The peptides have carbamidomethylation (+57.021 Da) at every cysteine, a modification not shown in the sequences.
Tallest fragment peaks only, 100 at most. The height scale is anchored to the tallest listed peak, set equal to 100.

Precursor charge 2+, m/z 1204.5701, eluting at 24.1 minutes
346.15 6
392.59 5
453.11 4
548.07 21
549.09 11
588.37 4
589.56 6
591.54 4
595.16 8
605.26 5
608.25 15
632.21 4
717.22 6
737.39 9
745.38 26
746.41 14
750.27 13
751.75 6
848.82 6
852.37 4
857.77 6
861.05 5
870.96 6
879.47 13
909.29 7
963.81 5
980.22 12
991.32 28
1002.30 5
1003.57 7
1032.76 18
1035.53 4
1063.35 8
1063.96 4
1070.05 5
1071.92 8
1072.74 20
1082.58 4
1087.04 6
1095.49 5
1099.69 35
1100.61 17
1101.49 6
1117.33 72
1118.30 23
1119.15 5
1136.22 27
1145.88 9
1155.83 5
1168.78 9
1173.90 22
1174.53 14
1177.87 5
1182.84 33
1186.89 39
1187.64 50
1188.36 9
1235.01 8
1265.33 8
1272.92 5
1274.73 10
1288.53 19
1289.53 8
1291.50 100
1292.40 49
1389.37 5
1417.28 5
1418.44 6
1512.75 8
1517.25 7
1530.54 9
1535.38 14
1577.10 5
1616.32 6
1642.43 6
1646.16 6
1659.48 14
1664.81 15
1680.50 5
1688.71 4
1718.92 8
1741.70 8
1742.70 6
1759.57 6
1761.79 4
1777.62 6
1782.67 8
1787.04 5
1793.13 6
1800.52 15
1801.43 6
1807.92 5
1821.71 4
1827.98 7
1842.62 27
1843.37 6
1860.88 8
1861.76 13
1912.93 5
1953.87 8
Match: HKVNEHEQDGNELQTTPEFR, high
Formula: C101H154N32O37; Calculated mass: 2407.1153 Da; Cleavages seen: 13 of 19; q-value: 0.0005; Taxon: Homo sapiens; Neutral mass: 2407.126 Da; Order not shown by the fragments: V3-E5, E7-Q8, P17-R20
Assigned peaks: 548.07 -> y4, 608.25 -> b5, 632.21 -> y5-NH3, 717.22 -> a6, 745.38 -> b6, 746.41 -> b6 13C, 750.27 -> y6, 991.32 -> y8, 1002.30 -> b8, 1071.92 -> y18++, 1117.33 -> b9, 1118.30 -> b9 13C, 1136.22 -> y19++, 1174.53 -> b10, 1288.53 -> b11, 1289.53 -> b11 13C, 1291.50 -> y11, 1292.40 -> y11 13C, 1512.75 -> b13-H2O, 1530.54 -> b13, 1741.70 -> b15-H2O, 1759.57 -> b15, 1782.67 -> y15-H2O, 1800.52 -> y15, 1801.43 -> y15 13C, 1842.62 -> b16-H2O, 1860.88 -> b16

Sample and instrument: This sample is of Homo sapiens origin. Experimental condition: material: cultured cells; health: colorectal cancer; mixed cell lines: SW480 (non-metastatic) and SW620 (metastatic). Digestion of the proteins employed trypsin. Run on LTQ Orbitrap Velos. Fragments were measured at unit resolution, so match them within 0.5 m/z.